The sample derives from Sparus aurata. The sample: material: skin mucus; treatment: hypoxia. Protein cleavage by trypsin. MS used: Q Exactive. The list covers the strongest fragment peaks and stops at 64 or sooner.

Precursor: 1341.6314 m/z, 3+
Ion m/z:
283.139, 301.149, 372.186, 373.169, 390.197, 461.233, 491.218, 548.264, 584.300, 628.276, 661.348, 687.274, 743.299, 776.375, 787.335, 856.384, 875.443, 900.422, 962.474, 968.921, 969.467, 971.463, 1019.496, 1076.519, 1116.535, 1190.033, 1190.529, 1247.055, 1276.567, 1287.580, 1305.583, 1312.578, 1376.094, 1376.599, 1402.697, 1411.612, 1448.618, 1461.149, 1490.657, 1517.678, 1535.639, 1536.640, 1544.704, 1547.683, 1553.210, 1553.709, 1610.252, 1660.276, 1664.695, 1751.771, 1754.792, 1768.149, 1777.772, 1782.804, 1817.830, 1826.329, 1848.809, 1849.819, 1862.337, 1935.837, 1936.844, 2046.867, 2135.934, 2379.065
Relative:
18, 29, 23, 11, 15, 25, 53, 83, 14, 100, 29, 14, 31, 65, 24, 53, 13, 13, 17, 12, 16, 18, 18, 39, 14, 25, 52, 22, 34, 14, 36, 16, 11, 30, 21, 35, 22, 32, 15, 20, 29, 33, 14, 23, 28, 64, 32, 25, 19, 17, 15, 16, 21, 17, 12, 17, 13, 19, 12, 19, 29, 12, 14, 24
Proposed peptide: VSNASGGMTIALVAEENPFAQSALESGDC(cam)FILDHGSDGR (90%)
Modifications: carbamidomethylation on C29
Formula: C169H264N48O62S2
Precursor error: +7.5 ppm
Share of listed intensity explained: 65%
Cleavages seen: 24 of 38
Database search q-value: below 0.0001
Protein match: Gelsolin (GSN, A0A671YZN2)
Protein's organism: Sparus aurata
Neutral mass: 4021.872 Da
Residues the ladder does not order: V1-N3, G6-M8, T9-I10, P18-Q21, G27-D28, G35-R39
Peak annotations: 283.139: b3-H2O, 301.149: b3, 372.186: b4, 491.218: y5, 628.276: y6, 687.274: b8-NH3, 743.299: y7, 787.335: b9-H2O, 856.384: y8, 900.422: b10-H2O, 969.467: y9, 971.463: b11-H2O, 1116.535: y10, 1190.033: y22++, 1190.529: y22++ M+1, 1247.055: y23++, 1276.567: y11, 1376.094: y25++, 1376.599: y25++ M+1, 1411.612: y26++, 1448.618: y13, 1461.149: y27++, 1517.678: y28++, 1535.639: y14, 1536.640: y14 M+1, 1544.704: y29-NH3++, 1553.210: y29++, 1553.709: y29++ M+1, 1660.276: y31++, 1664.695: y15, 1777.772: y16, 1782.804: y34++, 1817.830: y35-NH3++, 1826.329: y35++, 1848.809: y17, 1849.819: y17 M+1, 1935.837: y18, 1936.844: y18 M+1, 2046.867: y19-NH3, 2379.065: y22